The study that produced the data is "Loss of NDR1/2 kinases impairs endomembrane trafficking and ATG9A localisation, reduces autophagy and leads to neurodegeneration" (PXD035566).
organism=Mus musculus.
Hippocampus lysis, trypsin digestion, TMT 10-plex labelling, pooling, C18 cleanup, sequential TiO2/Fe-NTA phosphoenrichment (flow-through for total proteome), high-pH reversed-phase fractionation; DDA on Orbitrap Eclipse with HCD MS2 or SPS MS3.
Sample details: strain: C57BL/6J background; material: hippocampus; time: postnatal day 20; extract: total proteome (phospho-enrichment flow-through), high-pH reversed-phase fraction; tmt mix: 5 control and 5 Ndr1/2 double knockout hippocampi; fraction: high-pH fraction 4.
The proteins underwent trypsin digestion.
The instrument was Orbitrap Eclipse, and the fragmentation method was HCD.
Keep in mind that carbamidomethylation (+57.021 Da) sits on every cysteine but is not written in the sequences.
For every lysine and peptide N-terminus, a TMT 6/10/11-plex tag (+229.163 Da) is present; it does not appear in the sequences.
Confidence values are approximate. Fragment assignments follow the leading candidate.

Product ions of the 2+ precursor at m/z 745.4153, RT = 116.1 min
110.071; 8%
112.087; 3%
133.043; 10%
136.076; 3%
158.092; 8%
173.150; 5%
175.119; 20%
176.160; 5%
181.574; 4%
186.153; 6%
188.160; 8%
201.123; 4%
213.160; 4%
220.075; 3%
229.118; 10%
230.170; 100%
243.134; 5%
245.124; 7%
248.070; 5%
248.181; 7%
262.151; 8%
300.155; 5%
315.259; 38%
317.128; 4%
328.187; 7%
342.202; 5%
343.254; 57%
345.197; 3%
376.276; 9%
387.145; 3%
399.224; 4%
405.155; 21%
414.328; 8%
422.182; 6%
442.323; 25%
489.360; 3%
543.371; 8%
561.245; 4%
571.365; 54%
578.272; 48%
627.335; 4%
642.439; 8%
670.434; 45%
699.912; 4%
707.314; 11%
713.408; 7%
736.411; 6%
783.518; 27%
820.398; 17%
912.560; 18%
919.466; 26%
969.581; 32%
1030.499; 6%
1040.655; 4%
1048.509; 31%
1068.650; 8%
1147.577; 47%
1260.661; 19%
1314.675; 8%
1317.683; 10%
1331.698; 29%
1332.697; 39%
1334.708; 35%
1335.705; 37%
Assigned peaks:
| m/z | ion |
|---|---|
| 175.12 | y1 +R |
| 262.15 | y2 +S |
| 422.18 | y3 +C |
| 578.27 | y5 +GV |
| 707.31 | y6 +E |
| 820.40 | y7 +L |
| 919.47 | y8 +V |
| 1048.51 | y9 +E |
| 1147.58 | y10 +V |
| 343.25 | b1 +L |
| 442.32 | b2 +V |
| 571.37 | b3 +E |
| 670.43 | b4 +V |
| 783.52 | b5 +L |
| 912.56 | b6 +E |
| 969.58 | b7 +G |
| 1068.65 | b8 +V |
| 158.09 | y1-17 |
| 245.12 | y2-17 |
| 405.16 | y3-17 |
| 561.25 | y5-17 |
| 1030.50 | y9-18 |
| 315.26 | a1 |
| 414.33 | a2 |
| 543.37 | a3 |
| 642.44 | a4 |
| 1040.66 | a8 |
| 736.41 | p-18(2+) |
| 201.12 | int. VE-28 |
| 213.16 | int. VL |
| 220.08 | int. CS-28 |
| 229.12 | int. VE |
| 243.13 | int. LE |
| 248.07 | int. CS |
| 300.16 | int. LEG |
| 317.13 | int. GVC |
| 328.19 | int. VEV |
| 342.20 | int. EVL |
| 399.22 | int. VLEG |
| 112.09 | immonium R-17 |
| 133.04 | immonium C(cam) |
| 230.17 | cleaved tag |
Candidate peptides:
1. LVEVLEGVCSR, probability 99%
PTMs: only the fixed ones
Calculated monoisotopic mass: 1488.8173 Da
Precursor error: -0.8 ppm
Explained intensity: 75%
Bond coverage: 10 of 10
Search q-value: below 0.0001
Source protein: Protein disulfide isomerase Creld1 (Creld1, Q91XD7)
Protein's organism: Mus musculus